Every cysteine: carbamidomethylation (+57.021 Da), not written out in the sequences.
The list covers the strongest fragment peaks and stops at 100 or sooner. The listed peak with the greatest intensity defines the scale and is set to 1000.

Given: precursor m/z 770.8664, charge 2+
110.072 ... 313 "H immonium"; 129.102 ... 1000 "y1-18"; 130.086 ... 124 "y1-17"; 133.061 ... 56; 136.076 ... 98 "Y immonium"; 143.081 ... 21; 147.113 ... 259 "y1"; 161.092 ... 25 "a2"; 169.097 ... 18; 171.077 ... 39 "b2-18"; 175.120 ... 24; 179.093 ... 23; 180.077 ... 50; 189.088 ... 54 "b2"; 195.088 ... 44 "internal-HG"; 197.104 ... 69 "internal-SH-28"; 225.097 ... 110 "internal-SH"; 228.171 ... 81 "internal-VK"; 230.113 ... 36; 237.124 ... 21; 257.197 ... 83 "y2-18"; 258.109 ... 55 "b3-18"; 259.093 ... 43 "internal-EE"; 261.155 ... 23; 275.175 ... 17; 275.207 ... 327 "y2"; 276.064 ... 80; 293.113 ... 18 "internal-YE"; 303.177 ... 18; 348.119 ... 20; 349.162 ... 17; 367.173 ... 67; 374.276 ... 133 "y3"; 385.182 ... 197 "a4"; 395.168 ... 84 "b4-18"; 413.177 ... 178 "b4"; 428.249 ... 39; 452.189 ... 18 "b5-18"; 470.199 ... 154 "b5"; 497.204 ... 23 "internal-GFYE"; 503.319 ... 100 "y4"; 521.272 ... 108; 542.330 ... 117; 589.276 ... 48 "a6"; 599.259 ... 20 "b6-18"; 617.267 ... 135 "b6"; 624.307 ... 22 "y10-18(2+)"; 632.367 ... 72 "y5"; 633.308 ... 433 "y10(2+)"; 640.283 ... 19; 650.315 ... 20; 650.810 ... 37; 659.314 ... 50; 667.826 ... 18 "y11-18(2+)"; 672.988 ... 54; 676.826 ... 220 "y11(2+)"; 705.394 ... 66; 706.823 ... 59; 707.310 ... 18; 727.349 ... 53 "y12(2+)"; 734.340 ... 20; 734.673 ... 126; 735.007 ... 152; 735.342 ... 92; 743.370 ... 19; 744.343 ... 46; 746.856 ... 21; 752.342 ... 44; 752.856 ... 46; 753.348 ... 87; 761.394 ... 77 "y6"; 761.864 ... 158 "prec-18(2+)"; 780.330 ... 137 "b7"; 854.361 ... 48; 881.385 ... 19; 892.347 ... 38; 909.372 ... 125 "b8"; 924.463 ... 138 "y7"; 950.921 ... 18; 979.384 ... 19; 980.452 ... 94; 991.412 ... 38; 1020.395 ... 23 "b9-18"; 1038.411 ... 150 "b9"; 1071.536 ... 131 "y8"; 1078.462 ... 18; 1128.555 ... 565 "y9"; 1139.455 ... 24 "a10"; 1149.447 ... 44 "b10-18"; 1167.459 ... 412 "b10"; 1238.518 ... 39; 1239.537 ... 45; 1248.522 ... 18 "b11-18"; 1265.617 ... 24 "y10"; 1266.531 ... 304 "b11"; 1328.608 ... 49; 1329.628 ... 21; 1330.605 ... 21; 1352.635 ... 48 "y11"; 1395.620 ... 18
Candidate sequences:
1. STSHGFYEEEVKK 99%
Calculated monoisotopic mass: 1539.7205 Da | Error: -1.5 ppm | Species: Homo sapiens | Observed mass: 1539.718 Da

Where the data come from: The sample was prepared from Homo sapiens. The peptide ions were fragmented by HCD.